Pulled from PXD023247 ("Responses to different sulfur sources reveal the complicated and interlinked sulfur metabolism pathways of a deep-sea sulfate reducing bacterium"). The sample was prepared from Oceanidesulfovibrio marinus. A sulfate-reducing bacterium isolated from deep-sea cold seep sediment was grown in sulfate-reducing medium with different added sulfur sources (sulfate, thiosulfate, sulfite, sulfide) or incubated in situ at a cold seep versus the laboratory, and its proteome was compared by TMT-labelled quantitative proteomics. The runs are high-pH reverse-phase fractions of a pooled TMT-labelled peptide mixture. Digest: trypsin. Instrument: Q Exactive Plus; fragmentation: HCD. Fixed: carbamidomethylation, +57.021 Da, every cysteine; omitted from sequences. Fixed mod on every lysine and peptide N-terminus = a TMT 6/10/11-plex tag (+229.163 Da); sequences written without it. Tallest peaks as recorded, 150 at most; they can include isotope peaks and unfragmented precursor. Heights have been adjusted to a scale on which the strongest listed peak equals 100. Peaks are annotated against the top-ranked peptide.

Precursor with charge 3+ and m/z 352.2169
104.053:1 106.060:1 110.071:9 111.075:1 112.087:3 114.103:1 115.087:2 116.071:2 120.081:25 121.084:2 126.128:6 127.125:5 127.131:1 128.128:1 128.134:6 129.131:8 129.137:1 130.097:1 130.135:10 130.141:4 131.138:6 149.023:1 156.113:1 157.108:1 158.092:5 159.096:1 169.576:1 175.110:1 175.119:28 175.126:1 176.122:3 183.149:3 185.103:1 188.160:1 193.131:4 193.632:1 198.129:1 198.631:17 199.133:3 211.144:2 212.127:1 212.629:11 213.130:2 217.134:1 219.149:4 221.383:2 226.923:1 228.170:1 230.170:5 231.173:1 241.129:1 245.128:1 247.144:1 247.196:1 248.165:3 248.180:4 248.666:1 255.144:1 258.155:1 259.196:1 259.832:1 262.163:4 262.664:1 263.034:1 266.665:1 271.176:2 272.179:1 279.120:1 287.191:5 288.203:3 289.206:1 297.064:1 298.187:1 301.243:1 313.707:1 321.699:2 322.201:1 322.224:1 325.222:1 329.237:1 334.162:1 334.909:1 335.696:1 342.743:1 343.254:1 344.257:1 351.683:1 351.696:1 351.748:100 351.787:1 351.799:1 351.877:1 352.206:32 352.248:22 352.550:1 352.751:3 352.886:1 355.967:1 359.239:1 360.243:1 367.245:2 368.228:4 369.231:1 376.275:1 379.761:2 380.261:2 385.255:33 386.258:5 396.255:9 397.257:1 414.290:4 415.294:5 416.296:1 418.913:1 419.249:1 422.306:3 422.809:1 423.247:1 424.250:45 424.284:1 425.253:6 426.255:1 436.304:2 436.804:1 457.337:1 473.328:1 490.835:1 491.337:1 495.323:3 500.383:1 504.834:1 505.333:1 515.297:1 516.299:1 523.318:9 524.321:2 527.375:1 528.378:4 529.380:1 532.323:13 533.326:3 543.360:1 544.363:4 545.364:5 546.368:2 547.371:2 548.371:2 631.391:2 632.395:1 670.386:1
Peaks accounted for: 175.119 -> y1 +R; 288.203 -> y2 +L; 385.255 -> y3 +P; 193.131 -> y3(2+); 532.323 -> y4 +F; 266.665 -> y4(2+); 631.391 -> y5 +V; 287.191 -> b1 +G; 424.250 -> b2 +H; 212.629 -> b2(2+); 523.318 -> b3 +V; 262.163 -> b3(2+); 670.386 -> b4 +F; 335.696 -> b4(2+); 157.108 -> y1-H2O; 158.092 -> y1-NH3; 271.176 -> y2-NH3; 367.245 -> y3-H2O; 368.228 -> y3-NH3; 515.297 -> y4-NH3; 258.155 -> y4-NH3(2+); 259.196 -> a1; 396.255 -> a2; 495.323 -> a3; 183.149 -> PL-CO internal; 211.144 -> PL internal; 217.134 -> FP-CO internal; 219.149 -> VF-CO internal; 245.128 -> FP internal; 247.144 -> VF internal; 110.071 -> Imm-H; 112.087 -> Imm-R-NH3; 120.081 -> Imm-F; 230.170 -> cleaved tag; 126.128 -> reporter; 127.125 -> reporter; 127.131 -> reporter; 128.128 -> reporter; 128.134 -> reporter; 129.131 -> reporter; 129.137 -> reporter; 130.135 -> reporter; 130.141 -> reporter; 131.138 -> reporter; 111.075 -> Imm-H iso1; 121.084 -> Imm-F iso1; 159.096 -> y1-NH3 iso1; 176.122 -> y1 iso1; 193.632 -> y3(2+) iso1; 213.130 -> b2(2+) iso1; 231.173 -> cleaved tag iso1; 262.664 -> b3(2+) iso1; 272.179 -> y2-NH3 iso1; 289.206 -> y2 iso1; 369.231 -> y3-NH3 iso1; 386.258 -> y3 iso1; 397.257 -> a2 iso1; 425.253 -> b2 iso1; 426.255 -> b2 iso2; 516.299 -> y4-NH3 iso1; 524.321 -> b3 iso1; 533.326 -> y4 iso1; 632.395 -> y5 iso1
Sequence: GHVFPLR
Conf.: very high, 99%
PTMs: only the fixed ones
Calculated monoisotopic mass: 1053.6286 Da
Explained intensity: 54%
Bond coverage: 6 of 6
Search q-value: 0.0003
Protein match: 3,4-dihydroxy-2-butanone 4-phosphate synthase (ribB, A0A6P1ZCE4)
Organism: Oceanidesulfovibrio marinus
Neutral mass: 1053.629 Da
Specificity: one end was not made by the enzyme
Stretches of unproven order: none